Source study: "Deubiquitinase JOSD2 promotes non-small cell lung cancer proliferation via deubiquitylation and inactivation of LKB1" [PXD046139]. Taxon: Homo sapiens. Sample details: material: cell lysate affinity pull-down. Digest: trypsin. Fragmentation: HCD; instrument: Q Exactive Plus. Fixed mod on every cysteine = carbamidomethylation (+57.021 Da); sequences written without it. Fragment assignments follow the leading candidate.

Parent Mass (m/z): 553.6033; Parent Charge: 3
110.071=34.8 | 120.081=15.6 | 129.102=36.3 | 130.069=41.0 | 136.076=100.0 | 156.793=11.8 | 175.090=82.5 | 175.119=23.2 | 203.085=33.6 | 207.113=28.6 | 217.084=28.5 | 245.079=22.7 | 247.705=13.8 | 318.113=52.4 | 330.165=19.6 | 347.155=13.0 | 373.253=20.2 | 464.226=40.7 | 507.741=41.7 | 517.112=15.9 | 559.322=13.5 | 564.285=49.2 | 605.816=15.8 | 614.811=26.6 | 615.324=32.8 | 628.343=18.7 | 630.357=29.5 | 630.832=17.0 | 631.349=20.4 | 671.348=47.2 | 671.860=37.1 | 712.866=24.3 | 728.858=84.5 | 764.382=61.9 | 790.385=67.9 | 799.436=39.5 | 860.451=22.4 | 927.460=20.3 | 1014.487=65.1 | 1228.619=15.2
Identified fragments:
- 175.119: y1
- 373.253: y3
- 559.322: y5
- 630.357: y6
- 790.385: y7
- 927.460: y8
- 464.226: y8++
- 1014.487: y9
- 507.741: y9++
- 564.285: y10++
- 1228.619: y11
- 614.811: y11++
- 671.348: y12++
- 728.858: y13++
- 764.382: y14++
- 203.085: b2
- 318.113: b3
- 175.090: a2
- 330.165: int(DLT)
- 110.071: imm. H
Candidate: MADLTISHCAADVVR (secure)
PTMs: only the fixed ones
Error: -2.1 ppm
Cleavages seen: 12 of 14
From protein: Lysine-specific demethylase 6B (KDM6B, O15054)
Protein positions: 1130-1144
Measured neutral mass: 1657.788 Da
Stretches of unproven order: A11-D12